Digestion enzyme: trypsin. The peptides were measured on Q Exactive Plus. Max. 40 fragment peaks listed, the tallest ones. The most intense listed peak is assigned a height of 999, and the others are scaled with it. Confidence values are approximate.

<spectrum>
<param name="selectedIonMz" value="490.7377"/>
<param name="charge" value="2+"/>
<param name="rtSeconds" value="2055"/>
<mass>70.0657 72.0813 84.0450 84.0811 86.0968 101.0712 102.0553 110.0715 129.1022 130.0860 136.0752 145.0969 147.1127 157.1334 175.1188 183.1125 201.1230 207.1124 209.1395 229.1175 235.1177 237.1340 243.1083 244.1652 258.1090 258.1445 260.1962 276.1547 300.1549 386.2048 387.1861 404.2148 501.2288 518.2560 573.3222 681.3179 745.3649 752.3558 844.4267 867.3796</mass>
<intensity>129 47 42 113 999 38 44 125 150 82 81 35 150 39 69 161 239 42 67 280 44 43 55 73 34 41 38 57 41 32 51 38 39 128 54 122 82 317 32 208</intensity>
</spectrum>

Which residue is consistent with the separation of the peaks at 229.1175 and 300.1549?
The separation is 71.0374, consistent with alanine (A) at residue mass 71.0371.

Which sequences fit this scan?
* LDAYNQEK - 99%

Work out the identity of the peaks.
{"y_1": 147.1127, "y_2": 276.1547, "y_3": 404.2148, "y_4": 518.2560, "y_5": 681.3179, "y_6": 752.3558, "y_7": 867.3796, "b_2": 229.1175, "b_3": 300.1549, "y_1-H2O": 129.1022, "y_1-NH3": 130.0860, "y_2-H2O": 258.1445, "y_3-H2O": 386.2048, "y_3-NH3": 387.1861, "y_4-NH3": 501.2288, "a_2": 201.1230, "int. NQ": 243.1083, "int. QE": 258.1090, "imm(E-H2O)": 84.0450, "imm(K-NH3)": 84.0811, "imm(L/I)": 86.0968, "imm(Q)": 101.0712, "imm(E)": 102.0553, "imm(Y)": 136.0752}

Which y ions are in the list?
y1, y2, y3, y4, y5, y6 and y7.

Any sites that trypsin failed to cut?
Zero.

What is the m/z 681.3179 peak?
The ion y_5 gives the peak at m/z 681.3179; it corresponds to the last 5 residues (YNQEK), charge 1+.

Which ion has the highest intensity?
The ion imm(L/I) gives the peak at m/z 86.0968; it corresponds to the immonium ion of leucine or isoleucine.